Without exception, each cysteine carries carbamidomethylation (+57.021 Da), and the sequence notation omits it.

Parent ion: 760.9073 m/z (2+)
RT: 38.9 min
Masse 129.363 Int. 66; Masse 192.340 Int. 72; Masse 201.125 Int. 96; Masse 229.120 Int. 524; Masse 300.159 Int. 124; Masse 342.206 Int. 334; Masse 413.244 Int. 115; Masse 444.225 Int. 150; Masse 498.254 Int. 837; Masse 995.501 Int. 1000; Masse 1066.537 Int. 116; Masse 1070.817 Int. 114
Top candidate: VEILAPPNGSVPGDR - 0.90
Elemental formula: C66H109N19O22
Calculated mass: 1519.7995 Da
Precursor mass error: +0.4 ppm
Bond coverage: 5 of 14
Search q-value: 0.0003
Organism: Mus musculus
Measured neutral mass: 1519.800 Da
Peak identities: a2 = 201.125, b2 = 229.120, b3 = 342.206, y4 = 444.225, y10^2+ = 498.254, y10 = 995.501, y11 = 1066.537

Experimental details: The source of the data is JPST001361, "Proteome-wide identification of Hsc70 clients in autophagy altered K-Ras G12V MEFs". Sample: Mus musculus. Proteins were digested with trypsin. Acquired on Q Exactive.